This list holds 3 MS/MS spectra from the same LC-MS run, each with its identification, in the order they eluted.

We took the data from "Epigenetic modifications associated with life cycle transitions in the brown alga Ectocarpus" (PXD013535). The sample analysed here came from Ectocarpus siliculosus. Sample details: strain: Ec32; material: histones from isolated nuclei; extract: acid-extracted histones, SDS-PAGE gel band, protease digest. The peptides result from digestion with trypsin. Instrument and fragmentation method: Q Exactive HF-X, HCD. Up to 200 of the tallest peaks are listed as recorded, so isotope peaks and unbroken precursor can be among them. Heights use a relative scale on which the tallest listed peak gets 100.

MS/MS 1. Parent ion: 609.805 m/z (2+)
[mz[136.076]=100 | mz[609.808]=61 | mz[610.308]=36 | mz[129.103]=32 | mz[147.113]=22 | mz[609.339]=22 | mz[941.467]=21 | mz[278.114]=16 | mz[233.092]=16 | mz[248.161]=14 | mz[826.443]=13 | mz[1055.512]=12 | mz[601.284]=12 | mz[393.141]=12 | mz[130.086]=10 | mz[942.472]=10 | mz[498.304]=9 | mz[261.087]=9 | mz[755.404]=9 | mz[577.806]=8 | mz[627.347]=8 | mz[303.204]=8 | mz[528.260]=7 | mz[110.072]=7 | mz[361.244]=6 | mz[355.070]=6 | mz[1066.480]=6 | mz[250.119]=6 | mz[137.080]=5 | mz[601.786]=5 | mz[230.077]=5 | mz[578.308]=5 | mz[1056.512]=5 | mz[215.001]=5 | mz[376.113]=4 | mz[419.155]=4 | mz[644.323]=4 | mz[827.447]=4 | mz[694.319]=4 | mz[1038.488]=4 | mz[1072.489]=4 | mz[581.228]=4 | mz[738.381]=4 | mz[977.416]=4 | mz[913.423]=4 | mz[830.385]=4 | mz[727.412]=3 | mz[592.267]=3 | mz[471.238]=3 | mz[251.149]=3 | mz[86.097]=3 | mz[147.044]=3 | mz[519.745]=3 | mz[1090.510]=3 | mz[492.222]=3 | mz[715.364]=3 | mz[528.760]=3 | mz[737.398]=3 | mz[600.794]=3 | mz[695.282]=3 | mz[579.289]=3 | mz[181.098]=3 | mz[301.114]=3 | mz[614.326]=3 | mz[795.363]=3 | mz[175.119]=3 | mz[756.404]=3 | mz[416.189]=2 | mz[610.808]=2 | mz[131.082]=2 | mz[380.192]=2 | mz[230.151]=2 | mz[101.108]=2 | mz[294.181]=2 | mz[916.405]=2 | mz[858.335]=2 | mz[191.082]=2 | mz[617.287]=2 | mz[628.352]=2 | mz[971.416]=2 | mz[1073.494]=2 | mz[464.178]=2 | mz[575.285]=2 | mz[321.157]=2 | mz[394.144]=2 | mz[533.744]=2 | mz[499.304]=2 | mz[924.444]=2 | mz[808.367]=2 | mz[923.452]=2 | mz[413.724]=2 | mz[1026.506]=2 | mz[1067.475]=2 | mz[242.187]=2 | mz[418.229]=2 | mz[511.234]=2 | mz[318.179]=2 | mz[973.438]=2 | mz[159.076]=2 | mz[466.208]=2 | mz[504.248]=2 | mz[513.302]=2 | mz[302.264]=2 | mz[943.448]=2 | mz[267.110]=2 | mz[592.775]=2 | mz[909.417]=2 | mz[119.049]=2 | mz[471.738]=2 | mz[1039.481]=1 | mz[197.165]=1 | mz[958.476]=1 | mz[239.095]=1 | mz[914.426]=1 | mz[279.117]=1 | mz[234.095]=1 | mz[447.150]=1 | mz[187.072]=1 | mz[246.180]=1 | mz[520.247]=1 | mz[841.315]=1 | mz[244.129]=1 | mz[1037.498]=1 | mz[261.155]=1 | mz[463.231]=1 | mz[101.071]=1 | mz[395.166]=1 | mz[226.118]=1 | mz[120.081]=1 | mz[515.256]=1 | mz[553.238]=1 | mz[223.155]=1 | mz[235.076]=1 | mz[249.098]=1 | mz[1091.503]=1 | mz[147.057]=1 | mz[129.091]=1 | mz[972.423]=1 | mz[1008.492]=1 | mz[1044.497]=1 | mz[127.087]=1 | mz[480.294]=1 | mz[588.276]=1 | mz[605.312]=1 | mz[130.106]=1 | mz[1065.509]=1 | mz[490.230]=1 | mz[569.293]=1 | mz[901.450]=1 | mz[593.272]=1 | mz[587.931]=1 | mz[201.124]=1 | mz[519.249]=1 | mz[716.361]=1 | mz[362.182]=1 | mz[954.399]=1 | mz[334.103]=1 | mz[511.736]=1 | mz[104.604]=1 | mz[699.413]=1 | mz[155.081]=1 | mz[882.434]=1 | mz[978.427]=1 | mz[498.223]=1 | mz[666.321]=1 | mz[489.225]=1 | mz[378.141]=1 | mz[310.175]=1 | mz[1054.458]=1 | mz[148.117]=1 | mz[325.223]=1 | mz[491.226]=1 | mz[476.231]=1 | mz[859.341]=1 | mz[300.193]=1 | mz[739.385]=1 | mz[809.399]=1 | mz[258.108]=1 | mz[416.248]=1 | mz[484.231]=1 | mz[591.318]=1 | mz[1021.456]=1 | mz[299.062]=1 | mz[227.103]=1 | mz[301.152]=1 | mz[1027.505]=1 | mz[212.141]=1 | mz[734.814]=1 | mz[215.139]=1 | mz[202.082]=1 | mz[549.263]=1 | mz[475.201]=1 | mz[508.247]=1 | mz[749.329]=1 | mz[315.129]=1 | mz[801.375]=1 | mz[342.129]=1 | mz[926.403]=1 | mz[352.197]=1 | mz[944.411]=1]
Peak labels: y1 at 147.113, y2 at 246.180, y3 at 303.204, y4 at 418.229, y6 at 644.323, y7 at 715.364, y8 at 830.385, y9 at 977.416, y9^2+ at 489.225, y10 at 1090.510, b2 at 242.187, b4 at 504.248, b5 at 575.285, b7 at 801.375, b8 at 916.405, b9 at 973.438, b10 at 1072.489, y1-18 at 129.103, y1-17 at 130.086, y9-64 at 913.423, y10-64 at 1026.506, b3-64 at 325.223, b10-64 at 1008.492, a1 at 101.108, a10 at 1044.497, prec-64^2+ at 577.806, prec-18^2+ at 600.794, prec-17^2+ at 601.284, prec^2+ at 609.808, imm L/I at 86.097, y1-18 isotope at 130.106, y1 isotope at 148.117, prec-64^2+ isotope at 578.308, prec-17^2+ isotope at 601.786, prec^2+ isotope at 610.308, prec^2+ 2nd isotope at 610.808, y7 isotope at 716.361, y9-64 isotope at 914.426, y9 isotope at 978.427, y10-64 isotope at 1027.505, b10 isotope at 1073.494
Rank 1: KLM(ox)DAPEDGVK, very high, 99%

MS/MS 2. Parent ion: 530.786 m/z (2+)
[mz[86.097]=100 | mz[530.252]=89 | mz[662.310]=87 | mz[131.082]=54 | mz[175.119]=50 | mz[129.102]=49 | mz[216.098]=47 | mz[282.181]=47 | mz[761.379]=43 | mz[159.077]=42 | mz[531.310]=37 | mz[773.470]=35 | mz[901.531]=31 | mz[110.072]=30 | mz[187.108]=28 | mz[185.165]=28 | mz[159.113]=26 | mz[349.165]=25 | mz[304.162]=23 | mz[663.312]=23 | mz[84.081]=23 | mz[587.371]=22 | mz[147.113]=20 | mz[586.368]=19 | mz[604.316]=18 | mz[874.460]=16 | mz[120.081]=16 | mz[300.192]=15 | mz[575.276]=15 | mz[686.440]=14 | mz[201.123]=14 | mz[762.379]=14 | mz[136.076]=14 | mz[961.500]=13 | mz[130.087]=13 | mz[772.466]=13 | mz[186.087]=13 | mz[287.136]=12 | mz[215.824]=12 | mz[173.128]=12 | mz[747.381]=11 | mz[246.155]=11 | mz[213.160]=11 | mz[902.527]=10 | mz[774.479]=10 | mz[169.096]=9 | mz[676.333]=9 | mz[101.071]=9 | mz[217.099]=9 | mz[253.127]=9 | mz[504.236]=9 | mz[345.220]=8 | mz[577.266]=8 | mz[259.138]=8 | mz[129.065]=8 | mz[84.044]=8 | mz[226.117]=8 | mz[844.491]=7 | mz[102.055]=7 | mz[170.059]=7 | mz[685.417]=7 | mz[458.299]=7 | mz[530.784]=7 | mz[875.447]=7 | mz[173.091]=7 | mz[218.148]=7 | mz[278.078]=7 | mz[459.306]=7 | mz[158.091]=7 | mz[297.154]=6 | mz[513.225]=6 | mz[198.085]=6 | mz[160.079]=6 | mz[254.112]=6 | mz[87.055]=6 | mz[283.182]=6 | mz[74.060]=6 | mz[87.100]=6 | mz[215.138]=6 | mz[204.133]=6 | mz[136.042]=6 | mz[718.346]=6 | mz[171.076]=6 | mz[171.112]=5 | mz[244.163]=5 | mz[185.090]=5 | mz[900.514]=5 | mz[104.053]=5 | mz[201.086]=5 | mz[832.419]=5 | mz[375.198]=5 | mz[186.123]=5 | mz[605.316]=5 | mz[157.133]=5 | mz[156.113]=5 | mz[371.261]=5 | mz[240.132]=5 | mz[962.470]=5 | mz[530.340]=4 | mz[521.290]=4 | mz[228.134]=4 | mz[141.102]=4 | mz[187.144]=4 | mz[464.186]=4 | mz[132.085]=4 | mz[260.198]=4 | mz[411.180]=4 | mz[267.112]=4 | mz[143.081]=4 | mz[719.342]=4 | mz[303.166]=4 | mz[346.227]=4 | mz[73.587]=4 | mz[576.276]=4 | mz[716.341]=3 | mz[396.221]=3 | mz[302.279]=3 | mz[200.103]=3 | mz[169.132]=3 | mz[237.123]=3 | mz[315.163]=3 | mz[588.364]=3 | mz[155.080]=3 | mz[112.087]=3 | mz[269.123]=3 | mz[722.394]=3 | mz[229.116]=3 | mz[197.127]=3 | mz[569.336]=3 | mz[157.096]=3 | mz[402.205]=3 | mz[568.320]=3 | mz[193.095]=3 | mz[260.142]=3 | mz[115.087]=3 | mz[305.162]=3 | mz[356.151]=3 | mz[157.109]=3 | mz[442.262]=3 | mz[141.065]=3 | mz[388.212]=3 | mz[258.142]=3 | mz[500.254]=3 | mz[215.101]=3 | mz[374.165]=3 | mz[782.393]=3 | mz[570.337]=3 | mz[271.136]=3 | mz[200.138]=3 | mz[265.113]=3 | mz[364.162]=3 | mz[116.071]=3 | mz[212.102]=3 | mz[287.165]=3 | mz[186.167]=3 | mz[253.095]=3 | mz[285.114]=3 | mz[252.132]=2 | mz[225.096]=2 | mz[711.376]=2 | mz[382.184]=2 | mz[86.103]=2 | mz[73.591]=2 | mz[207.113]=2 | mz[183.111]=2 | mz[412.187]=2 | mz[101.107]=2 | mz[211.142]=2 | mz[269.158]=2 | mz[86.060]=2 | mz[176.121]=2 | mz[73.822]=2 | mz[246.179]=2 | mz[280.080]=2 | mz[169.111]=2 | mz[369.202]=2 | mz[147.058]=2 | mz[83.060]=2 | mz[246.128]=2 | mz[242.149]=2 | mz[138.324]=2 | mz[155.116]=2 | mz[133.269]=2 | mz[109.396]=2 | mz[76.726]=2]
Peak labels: y1 at 175.119, y2 at 304.162, y3 at 375.198, y5 at 575.276, y6 at 662.310, y7 at 761.379, y8 at 874.460, y9 at 961.500, b2 at 187.108, b3 at 300.192, y1-18 at 157.109, y1-17 at 158.091, y2-17 at 287.136, b2-18 at 169.096, b3-18 at 282.181, a2 at 159.113, prec^2+ at 530.784, imm E-18 at 84.044, imm L/I at 86.097, imm E at 102.055, imm R-17 at 112.087, imm L/I isotope at 87.100, y1 isotope at 176.121, b3-18 isotope at 283.182, y5 isotope at 576.276, y6 isotope at 663.312, y7 isotope at 762.379
Rank 1: VSLVSAEAER, very high, 99%
Likely interfering peptide: SAGASVQLVAR (2+, m/z 529.80): b2 at 159.077, b3 at 216.098, y2 at 246.155, b5 at 374.165, y5 at 586.368, y7 at 772.466

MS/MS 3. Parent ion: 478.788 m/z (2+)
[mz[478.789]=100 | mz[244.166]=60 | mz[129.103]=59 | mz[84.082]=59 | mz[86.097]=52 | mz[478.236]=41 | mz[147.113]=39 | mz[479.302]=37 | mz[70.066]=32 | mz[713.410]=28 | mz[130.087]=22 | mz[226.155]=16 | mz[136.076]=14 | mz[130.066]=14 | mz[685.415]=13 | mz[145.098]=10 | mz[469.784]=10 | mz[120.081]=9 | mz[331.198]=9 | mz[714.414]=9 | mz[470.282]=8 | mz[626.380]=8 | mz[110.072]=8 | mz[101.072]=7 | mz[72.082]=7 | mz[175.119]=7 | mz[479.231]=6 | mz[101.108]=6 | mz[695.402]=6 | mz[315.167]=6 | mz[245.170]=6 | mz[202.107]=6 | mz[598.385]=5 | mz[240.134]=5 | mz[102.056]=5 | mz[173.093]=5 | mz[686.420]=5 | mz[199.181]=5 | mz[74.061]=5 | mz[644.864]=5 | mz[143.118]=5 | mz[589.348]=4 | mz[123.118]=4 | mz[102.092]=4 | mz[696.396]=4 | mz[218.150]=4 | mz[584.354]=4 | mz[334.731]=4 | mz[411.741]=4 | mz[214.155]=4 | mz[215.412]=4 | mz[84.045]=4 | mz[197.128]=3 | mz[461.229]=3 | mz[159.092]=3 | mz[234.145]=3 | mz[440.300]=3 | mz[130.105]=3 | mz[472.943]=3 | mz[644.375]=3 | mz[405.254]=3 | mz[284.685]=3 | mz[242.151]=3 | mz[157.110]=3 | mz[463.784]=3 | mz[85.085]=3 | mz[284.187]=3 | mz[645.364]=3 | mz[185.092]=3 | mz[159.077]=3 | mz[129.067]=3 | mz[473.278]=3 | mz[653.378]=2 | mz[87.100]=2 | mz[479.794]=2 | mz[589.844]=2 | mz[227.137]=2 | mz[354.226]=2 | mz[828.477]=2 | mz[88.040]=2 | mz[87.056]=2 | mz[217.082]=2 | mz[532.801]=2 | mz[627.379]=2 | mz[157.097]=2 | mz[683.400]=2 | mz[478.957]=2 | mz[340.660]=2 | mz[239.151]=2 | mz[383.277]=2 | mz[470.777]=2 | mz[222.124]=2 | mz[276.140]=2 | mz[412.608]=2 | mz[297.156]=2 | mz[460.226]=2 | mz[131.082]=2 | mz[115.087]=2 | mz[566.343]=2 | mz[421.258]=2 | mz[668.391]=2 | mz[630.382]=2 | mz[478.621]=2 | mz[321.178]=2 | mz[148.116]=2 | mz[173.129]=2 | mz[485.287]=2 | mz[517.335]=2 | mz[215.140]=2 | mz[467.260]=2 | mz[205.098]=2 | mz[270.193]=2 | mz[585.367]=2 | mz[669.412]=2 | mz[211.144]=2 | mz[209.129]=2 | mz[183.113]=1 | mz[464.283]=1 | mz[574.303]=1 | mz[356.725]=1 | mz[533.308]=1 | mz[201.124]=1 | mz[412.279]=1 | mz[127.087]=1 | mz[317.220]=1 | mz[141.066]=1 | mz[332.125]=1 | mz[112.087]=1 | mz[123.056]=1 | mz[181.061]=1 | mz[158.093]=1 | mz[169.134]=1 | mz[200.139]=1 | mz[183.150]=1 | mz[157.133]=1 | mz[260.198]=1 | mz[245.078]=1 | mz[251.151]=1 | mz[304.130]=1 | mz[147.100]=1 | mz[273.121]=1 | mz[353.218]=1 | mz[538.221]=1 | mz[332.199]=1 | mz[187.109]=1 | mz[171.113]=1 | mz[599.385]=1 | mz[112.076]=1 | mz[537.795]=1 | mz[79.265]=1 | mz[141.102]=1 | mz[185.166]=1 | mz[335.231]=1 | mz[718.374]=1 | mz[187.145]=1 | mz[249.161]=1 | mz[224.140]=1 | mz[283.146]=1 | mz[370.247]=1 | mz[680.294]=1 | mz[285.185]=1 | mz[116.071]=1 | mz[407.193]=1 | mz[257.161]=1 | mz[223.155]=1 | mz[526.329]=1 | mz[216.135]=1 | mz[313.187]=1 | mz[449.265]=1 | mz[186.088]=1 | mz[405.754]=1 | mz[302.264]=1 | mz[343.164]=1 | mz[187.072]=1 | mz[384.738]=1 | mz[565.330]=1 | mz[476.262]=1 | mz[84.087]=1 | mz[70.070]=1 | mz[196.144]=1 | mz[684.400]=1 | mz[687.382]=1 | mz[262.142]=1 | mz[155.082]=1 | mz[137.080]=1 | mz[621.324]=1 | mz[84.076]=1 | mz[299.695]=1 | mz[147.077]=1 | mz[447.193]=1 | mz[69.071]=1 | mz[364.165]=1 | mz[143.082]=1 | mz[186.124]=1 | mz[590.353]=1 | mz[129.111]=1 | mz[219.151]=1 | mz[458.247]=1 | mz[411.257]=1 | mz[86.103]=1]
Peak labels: y1 at 147.113, y2 at 244.166, y3 at 331.198, y5 at 574.303, y6 at 687.382, b2 at 270.193, b3 at 383.277, b4 at 440.300, b5 at 626.380, b6 at 713.410, y1-18 at 129.103, y1-17 at 130.087, y2-18 at 226.155, y2-17 at 227.137, y3-18 at 313.187, b6-18 at 695.402, a1 at 129.111, a5 at 598.385, a6 at 685.415, prec-18^2+ at 469.784, prec^2+ at 478.789, imm P at 70.066, imm K-17 at 84.082, imm L/I at 86.097, imm K at 101.108, imm R-17 at 112.087, imm W at 159.092, imm K-17 isotope at 85.085, imm L/I isotope at 87.100, y1 isotope at 148.116, y2 isotope at 245.170, y3 isotope at 332.199, prec-18^2+ isotope at 470.282, a5 isotope at 599.385, b5 isotope at 627.379, a6 isotope at 686.420, b6 isotope at 714.414
Rank 1: RLLGWSPK, very high, 99%